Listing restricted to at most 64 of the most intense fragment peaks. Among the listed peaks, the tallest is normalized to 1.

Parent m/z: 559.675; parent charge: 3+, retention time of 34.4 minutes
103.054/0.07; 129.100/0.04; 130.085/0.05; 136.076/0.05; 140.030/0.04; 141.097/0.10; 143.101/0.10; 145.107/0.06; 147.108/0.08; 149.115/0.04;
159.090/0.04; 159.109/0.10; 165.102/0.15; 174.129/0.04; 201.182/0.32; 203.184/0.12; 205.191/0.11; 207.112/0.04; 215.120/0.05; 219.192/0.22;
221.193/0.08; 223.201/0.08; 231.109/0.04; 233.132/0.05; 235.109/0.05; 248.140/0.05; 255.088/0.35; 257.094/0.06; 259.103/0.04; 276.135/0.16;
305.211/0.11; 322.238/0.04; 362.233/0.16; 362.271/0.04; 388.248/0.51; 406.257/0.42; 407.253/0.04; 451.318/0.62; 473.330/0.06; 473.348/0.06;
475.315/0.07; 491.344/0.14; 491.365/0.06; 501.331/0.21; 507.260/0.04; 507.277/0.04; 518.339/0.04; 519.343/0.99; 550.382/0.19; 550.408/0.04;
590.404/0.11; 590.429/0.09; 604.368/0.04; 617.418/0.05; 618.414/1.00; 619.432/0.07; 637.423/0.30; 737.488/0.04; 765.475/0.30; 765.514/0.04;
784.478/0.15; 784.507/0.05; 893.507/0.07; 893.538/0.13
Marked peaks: y1 451.318 | y2 550.382 | y3 637.423 | y4 784.478 | b1 406.257 | b2 519.343 | b3 618.414 | b4 765.475 | b5 893.538 | b2-H2O 501.331 | a2 491.344 | a3 590.429 | a4 737.488 | int(FS-CO) 207.112 | int(FS) 235.109 | int(FQ-CO) 248.140 | int(FQ) 276.135 | intact tag 305.211
Suggested sequence: [iTRAQ8plex]-TLVFQFSVK[iTRAQ8plex]
Probability: 95%
Also possible: none
Intensity explained: 55%
Backbone bonds with an ion: 8 of 8
Precursor neutral mass: 1676.003 Da
Order not shown by the fragments: none

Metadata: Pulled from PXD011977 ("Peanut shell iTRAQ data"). The sample under study is from Arachis hypogaea. Sample details: run type: fraction series; material: shell; extract: high-pH reversed-phase peptide fraction; itraq channels: mixed treatment conditions. Enzymatic digestion was performed using trypsin. The peptides were measured on TripleTOF 5600.